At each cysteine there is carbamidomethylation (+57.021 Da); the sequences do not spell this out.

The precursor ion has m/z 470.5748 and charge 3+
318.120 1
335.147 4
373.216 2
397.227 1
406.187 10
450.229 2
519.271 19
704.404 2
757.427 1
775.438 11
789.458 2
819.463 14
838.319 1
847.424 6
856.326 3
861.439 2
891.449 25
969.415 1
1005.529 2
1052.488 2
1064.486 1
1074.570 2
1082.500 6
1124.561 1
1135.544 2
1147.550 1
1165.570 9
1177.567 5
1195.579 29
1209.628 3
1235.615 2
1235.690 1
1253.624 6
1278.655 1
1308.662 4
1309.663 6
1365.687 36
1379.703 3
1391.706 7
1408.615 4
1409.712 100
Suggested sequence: TIILIPSDLACR + a calcium ion in place of two protons (+37.947 Da) (site open) - 90%
Species: Homo sapiens | Neutral mass: 1408.703 Da
Matched peaks:
318.120 1 y2-NH3
335.147 4 y2
373.216 2 n/a
397.227 1 n/a
406.187 10 y3
450.229 2 n/a
519.271 19 y4
704.404 2 n/a
757.427 1 n/a
775.438 11 n/a
789.458 2 n/a
819.463 14 n/a
838.319 1 y7-H2O
847.424 6 n/a
856.326 3 y7
861.439 2 n/a
891.449 25 b8
969.415 1 y8
1005.529 2 n/a
1052.488 2 n/a
1064.486 1 y9-H2O
1074.570 2 n/a
1082.500 6 y9
1124.561 1 n/a
1135.544 2 n/a
1147.550 1 n/a
1165.570 9 n/a
1177.567 5 y10-H2O
1195.579 29 y10
1209.628 3 n/a
1235.615 2 b11
1235.690 1 n/a
1253.624 6 n/a
1278.655 1 n/a
1308.662 4 y11
1309.663 6 y11 M+1
1365.687 36 n/a
1379.703 3 n/a
1391.706 7 n/a
1408.615 4 n/a
1409.712 100 parent

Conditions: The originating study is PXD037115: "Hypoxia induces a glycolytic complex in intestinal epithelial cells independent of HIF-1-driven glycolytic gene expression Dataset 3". Sample: Homo sapiens. Experimental condition: strain: Caco-2; material: cells. Cleavage enzyme: trypsin. The spectra were recorded on Q Exactive. Note that fragments of known charge are reported as if singly charged.